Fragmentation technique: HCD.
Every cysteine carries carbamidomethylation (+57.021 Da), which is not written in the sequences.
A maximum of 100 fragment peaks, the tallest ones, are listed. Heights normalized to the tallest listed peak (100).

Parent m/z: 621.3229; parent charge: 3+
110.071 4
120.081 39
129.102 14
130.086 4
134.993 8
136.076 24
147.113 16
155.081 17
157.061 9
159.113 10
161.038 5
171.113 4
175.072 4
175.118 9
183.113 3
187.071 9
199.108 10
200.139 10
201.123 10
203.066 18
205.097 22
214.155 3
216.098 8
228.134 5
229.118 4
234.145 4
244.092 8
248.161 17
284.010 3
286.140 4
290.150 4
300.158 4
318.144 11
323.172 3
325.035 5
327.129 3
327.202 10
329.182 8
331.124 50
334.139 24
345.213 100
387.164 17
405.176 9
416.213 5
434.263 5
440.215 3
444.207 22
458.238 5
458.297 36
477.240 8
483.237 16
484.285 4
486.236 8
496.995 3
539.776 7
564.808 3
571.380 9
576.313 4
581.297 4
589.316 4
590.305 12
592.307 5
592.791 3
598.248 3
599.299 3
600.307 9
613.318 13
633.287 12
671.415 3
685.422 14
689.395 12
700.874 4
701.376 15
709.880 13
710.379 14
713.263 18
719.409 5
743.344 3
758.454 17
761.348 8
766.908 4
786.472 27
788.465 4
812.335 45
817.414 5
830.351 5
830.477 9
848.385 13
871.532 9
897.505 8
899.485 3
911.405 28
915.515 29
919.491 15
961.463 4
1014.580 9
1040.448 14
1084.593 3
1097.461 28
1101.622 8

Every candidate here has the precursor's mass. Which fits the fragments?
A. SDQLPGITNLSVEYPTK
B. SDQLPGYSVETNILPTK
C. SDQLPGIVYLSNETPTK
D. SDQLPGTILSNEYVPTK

Pick B, SDQLPGYSVETNILPTK. b and y ions that find a matching peak: 7 for A, 16 for B, 7 for C and 7 for D.

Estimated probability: 0.99
Labelled peaks: 129.102 y1-H2O; 130.086 y1-NH3; 136.076 Y immonium; 147.113 y1; 155.081 internal PG; 171.113 internal PT-CO; 175.072 a2; 199.108 internal PT; 200.139 internal NI-CO; 201.123 internal VE-CO; 203.066 b2; 216.098 internal TN; 228.134 internal NI; 229.118 internal VE; 244.092 internal DQ; 248.161 y2; 318.144 internal PGY; 327.202 y3-H2O; 329.182 internal TNI; 331.124 b3; 345.213 y3; 405.176 internal PGYS; 416.213 a4; 444.207 b4; 458.297 y4; 571.380 y5; 633.287 internal PGYSVE; 685.422 y6; 700.874 y13-H2O++; 701.376 y13-NH3++; 709.880 y13++; 710.379 y13++ M+1; 743.344 b7-H2O; 761.348 b7; 786.472 y7; 848.385 b8; 897.505 y8-H2O; 915.515 y8; 1014.580 y9; 1084.593 y10-NH3; 1101.622 y10